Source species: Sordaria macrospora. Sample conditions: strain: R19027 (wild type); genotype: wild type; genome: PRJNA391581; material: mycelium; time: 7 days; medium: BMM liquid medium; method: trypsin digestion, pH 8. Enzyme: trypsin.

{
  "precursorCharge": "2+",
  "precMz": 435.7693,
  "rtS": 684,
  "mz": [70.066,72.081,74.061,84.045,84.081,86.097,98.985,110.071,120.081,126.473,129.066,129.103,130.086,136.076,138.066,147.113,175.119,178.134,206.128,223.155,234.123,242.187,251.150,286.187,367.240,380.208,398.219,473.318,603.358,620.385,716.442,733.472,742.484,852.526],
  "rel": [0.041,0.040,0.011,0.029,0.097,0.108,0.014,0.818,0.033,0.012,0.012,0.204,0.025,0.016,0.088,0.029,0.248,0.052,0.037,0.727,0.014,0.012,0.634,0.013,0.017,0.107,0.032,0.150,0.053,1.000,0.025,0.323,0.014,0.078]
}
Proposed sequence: HLFGLKR
Posterior probability: 99%
Formula: C41H67N13O8
Theoretical neutral mass: 869.5236 Da
Matched intensity: 86%
Bond coverage: 4 of 6
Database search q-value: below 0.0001
From protein: Carnitine O-acetyltransferase, mitochondrial (SMACR_01845, A0A8S9A5W8)
Taxon: Sordaria macrospora
Observed mass: 869.524 Da
Peak annotations: Imm-K-NH3 = 84.081, Imm-L/I = 86.097, Imm-H = 110.071, Imm-F = 120.081, y1 = 175.119, a2 = 223.155, int LK = 242.187, b2 = 251.150, y2-NH3 = 286.187, y6 2+ = 367.240, b3-H2O = 380.208, b3 = 398.219, y4 = 473.318, y5-NH3 = 603.358, y5 = 620.385, y6-NH3 = 716.442, y6 = 733.472